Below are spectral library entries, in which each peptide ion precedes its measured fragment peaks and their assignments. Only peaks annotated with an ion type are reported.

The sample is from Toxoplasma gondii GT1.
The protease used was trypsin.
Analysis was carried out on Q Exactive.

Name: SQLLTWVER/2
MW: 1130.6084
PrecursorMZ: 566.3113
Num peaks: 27
84.04 53 immonium E-H2O
86.10 388 immonium L/I
102.06 42 immonium E
159.09 34 immonium W
175.12 135 y1+
188.10 33 a2+
198.09 35 b2-H2O+
199.07 94 b2-NH3+
199.18 56 internal LL-CO
201.12 42 internal VE-CO
215.14 41 internal LT
216.10 999 b2+
227.17 46 internal LL
229.12 36 internal VE
287.13 25 y2-NH3+
288.13 32 internal TW
304.16 47 y2+
312.16 61 b3-NH3+
329.18 296 b3+
386.20 40 y3-NH3+
403.23 92 y3+
589.31 252 y4+
690.35 690 y5+
785.43 60 y6-H2O+
803.44 608 y6+
899.50 35 y7-NH3+
916.52 681 y7+
Match confidence: secure, 99%

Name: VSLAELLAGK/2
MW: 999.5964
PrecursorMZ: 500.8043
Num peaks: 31
72.08 999 immonium V
84.04 37 immonium E-H2O
84.08 68 immonium K-NH3
86.10 889 immonium L/I
102.05 25 immonium E
129.10 120 y1-H2O+
130.09 33 y1-NH3+
147.11 58 y1+
157.13 77 internal LA-CO
159.11 190 a2+
169.10 34 b2-H2O+
173.13 97 internal SL-CO
185.13 69 internal LA
186.12 25 y2-H2O+
187.11 213 b2+
201.09 34 internal AE
201.12 72 internal SL
204.13 91 y2+
215.14 29 internal EL-CO
243.13 57 internal EL
275.17 167 y3+
282.18 98 b3-H2O+
300.19 25 b3+
314.17 90 internal LAE
388.25 100 y4+
427.25 80 internal LAEL
612.37 32 y6-H2O+
630.38 182 y6+
701.42 346 y7+
814.50 156 y8+
901.53 147 y9+
Match confidence: secure, 99%

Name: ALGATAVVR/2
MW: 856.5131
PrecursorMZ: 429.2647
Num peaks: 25
72.08 302 immonium V
74.06 85 immonium T
86.10 999 immonium L/I
112.09 25 immonium R-NH3
143.12 76 internal LG-CO
157.13 979 a2+
158.09 24 y1-NH3+
171.11 56 internal LG
173.09 26 internal AT
175.12 182 y1+
185.13 285 b2+
214.16 66 a3+
242.15 200 b3+
257.16 45 y2-NH3+
274.19 38 y2+
301.15 32 internal GATA
328.20 39 y7-H2O++
373.26 81 y3+
444.29 130 y4+
545.34 258 y5+
598.36 92 y6-H2O+
616.38 112 y6+
655.39 67 y7-H2O+
656.38 28 y7-NH3+
673.40 799 y7+
Match confidence: secure, 99%